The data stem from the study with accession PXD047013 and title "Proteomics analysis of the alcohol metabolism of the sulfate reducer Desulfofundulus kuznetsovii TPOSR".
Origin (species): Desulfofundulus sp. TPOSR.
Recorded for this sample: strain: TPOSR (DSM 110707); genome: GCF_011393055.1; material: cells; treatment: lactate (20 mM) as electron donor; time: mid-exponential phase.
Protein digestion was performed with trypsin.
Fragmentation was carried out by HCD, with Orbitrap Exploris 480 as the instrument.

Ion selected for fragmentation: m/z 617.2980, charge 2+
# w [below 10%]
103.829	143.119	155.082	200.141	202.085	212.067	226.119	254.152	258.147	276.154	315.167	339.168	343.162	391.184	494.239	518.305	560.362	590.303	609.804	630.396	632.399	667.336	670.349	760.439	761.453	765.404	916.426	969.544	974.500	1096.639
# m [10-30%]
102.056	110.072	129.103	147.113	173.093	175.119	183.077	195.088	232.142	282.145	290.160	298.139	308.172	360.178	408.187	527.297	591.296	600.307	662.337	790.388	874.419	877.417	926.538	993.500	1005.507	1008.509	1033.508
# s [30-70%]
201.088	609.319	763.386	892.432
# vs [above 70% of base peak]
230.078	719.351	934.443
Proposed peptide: EAVGSAPQFGDR
P(correct): 99%
Alternative assignments: -
Formula: C52H80N16O19
Monoisotopic mass: 1232.5786 Da
Cleavages seen: 7 of 11
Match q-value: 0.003
Protein match: Delta-aminolevulinic acid dehydratase (SAMN02745219_03070, A0A1M6L797)
Measured neutral mass: 1232.581 Da
Peak labels: y1 (175.119), y4 (494.239), y6 (719.351), y6^2 (360.178), y7 (790.388), y8 (877.417), y9 (934.443), y10 (1033.508), b2 (201.088), y9-H2O (916.426), b2-H2O (183.077), b3-H2O (282.145), b4-H2O (339.168), a1 (102.056), a2 (173.093), AVGS internal (315.167)